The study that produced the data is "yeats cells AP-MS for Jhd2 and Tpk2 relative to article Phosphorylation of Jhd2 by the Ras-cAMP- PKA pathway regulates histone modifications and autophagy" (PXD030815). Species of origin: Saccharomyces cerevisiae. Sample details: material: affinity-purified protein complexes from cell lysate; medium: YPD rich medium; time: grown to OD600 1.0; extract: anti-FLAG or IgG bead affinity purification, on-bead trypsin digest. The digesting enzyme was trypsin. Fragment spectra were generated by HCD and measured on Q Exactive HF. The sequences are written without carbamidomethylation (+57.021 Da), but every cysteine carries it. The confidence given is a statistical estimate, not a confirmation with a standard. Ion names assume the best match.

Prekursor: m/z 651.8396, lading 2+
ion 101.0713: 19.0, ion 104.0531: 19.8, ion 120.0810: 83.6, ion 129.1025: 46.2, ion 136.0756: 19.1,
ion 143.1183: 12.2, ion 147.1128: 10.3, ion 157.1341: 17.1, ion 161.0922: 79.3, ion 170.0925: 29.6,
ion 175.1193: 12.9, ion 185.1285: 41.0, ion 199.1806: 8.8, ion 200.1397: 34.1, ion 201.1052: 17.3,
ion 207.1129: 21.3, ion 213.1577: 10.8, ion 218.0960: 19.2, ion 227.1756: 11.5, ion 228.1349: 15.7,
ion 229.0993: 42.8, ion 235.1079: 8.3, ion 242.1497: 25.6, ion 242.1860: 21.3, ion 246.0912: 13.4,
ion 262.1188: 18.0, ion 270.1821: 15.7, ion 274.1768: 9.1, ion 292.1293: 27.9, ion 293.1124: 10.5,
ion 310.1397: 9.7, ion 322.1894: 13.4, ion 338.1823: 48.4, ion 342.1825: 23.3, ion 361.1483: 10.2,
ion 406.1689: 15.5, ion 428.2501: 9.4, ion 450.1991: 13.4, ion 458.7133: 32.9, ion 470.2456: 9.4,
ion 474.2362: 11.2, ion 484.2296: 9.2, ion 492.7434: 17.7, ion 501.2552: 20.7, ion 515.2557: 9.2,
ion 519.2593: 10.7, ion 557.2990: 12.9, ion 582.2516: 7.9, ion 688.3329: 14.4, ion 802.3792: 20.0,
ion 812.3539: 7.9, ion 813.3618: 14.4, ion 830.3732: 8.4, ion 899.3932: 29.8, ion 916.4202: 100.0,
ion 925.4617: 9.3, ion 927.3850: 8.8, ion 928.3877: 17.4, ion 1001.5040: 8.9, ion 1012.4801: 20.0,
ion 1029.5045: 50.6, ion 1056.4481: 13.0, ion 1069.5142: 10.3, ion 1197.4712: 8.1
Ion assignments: 104.05 (immonium M), 161.09 (y2), 200.14 (b2), 274.18 (y3), 428.25 (b4), 450.20 (b8-NH3++), 458.71 (b8++), 515.26 (b9++), 557.30 (b5), 688.33 (b6), 802.38 (b7), 899.39 (b8-NH3), 916.42 (b8), 1001.50 (a9), 1012.48 (b9-NH3), 1029.50 (b9)
Peptide matches:
* AKVEEMNNIIAA: almost certain, 99%
PTMs: none; Formula: C55H95N15O19S; Intensity explained: 34%; Bond coverage: 8 of 11; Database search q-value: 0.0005; Neutral mass: 1301.665 Da